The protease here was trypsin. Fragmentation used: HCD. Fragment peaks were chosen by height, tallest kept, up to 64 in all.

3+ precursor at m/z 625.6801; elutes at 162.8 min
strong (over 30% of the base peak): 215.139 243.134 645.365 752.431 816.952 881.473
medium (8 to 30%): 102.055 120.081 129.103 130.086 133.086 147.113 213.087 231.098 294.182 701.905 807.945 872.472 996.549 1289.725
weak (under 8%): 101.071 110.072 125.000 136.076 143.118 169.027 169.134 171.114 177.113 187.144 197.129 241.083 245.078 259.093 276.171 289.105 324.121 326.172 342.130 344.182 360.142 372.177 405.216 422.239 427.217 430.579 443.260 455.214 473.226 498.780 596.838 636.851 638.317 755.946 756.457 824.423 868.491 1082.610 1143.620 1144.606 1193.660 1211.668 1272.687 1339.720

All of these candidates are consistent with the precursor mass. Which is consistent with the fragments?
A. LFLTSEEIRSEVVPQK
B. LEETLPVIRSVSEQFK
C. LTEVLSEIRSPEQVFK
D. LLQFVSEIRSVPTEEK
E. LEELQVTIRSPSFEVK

Choice B (LEETLPVIRSVSEQFK).

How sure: near certain, 99%
Marked peaks:
147.113 → y1
294.182 → y2
422.239 → y3
638.317 → y5
824.423 → y7
596.838 → y10++
1289.725 → y11
645.365 → y11++
701.905 → y12++
752.431 → y13++
816.952 → y14++
881.473 → y15++
243.134 → b2
372.177 → b3
473.226 → b4
129.103 → y1-H2O
130.086 → y1-NH3
276.171 → y2-H2O
405.216 → y3-NH3
1272.687 → y11-NH3
636.851 → y11-NH3++
807.945 → y14-H2O++
872.472 → y15-H2O++
455.214 → b4-H2O
215.139 → a2
344.182 → a3
169.134 → int(PV-CO)
197.129 → int(PV)
213.087 → int(ET-H2O)
231.098 → int(ET)
241.083 → int(EE-H2O)
259.093 → int(EE)
342.130 → int(EET-H2O)
360.142 → int(EET)
101.071 → Q immonium
102.055 → E immonium
120.081 → F immonium